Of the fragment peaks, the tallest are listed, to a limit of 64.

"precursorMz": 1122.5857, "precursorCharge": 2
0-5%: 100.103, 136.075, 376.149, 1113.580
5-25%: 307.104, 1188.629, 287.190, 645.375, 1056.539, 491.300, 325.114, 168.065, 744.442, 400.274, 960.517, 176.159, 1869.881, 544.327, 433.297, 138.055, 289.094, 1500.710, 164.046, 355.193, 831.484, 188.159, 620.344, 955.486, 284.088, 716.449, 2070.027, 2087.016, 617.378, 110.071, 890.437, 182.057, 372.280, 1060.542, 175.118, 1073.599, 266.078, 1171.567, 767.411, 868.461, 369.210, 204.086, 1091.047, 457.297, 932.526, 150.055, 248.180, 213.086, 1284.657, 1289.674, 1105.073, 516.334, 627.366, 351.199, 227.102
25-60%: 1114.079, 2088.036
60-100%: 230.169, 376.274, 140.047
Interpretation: (+229.16)-GLGSTVSEIDTSTFEDK(+229.16)
Conf.: 99%
Close rivals: -
Chemical formula: C91[13C]8H160N20[15N]2O36
Monoisotopic mass: 2243.1575 Da
Precursor mass error: -0.3 ppm
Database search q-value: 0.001
Protein's organism: Nematostella vectensis
Precursor neutral mass: 2243.157 Da
Order not shown by the fragments: none
Annotated peaks:
whole tag: 230.169
y1: 376.274
parent-NH3^2: 1114.079
b10: 1188.629
b1: 287.190
b5: 645.375
y7: 1056.539
y2: 491.300
b6: 744.442
b2: 400.274
b8: 960.517
b4: 544.327
y11: 1500.710
b7: 831.484
y3: 620.344
y6: 955.486
a6: 716.449
a5: 617.378
a2: 372.280
b9: 1073.599
y8: 1171.567
y4: 767.411
y5: 868.461
b3: 457.297
a8: 932.526
y9: 1284.657
b11: 1289.674
a4: 516.334
b5-H2O: 627.366
parent-H2O^2: 1113.580

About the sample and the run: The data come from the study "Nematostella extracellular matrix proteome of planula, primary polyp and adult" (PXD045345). The sample originates from Nematostella vectensis. Experimental condition: material: decellularized mesoglea (extracellular matrix). The peptides result from digestion with trypsin. These spectra were measured on Q Exactive.